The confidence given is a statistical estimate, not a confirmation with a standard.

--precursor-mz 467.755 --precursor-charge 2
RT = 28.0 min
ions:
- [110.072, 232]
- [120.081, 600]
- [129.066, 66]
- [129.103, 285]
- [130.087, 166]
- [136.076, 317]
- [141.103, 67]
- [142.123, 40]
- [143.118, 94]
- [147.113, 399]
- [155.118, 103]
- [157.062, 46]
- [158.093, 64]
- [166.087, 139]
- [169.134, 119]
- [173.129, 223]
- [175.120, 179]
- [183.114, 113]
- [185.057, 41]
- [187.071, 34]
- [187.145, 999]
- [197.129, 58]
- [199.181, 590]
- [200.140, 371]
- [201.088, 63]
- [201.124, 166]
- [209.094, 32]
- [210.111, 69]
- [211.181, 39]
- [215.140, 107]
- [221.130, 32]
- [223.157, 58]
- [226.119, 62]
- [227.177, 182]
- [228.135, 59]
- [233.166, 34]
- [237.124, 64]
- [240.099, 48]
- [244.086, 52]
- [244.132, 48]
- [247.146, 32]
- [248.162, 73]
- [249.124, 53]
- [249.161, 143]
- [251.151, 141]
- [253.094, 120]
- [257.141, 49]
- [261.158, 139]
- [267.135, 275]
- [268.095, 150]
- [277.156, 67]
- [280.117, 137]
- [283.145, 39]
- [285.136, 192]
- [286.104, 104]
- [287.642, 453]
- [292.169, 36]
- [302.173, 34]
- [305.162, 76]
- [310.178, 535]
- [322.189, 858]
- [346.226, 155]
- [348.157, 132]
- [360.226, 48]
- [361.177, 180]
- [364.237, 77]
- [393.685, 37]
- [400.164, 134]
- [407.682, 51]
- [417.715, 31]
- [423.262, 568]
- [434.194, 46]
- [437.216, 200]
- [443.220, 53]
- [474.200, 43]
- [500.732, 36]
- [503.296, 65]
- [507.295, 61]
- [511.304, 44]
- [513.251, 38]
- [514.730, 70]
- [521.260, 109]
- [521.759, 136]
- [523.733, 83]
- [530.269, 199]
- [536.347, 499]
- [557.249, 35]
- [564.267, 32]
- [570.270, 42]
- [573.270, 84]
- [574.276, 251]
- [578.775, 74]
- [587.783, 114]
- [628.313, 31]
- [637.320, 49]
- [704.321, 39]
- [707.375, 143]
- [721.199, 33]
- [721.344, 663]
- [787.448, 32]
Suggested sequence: NIAEFVNK
How sure: fairly high
Other candidates: none close
Elemental formula: C42H67N11O13
Theoretical neutral mass: 933.4920 Da
Cleavages seen: 5 of 7
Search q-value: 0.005
Protein's organism: Drosophila melanogaster
Stretches of unproven order: N1-I2, A3-E4
Peaks accounted for:
* 120.081 = immonium F
* 129.103 = y1-H2O
* 130.087 = y1-NH3
* 147.113 = y1
* 200.140 = a2
* 228.135 = b2
* 244.132 = y2-NH3
* 261.158 = y2
* 360.226 = y3
* 507.295 = y4
* 707.375 = y6

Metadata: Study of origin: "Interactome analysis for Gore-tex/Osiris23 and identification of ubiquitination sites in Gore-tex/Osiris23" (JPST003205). Species: Drosophila melanogaster. Sample conditions: strain: Schneider 2 (S2) cells; material: cultured cells; medium: Sf-900II serum-free medium. The enzyme used for digestion was trypsin.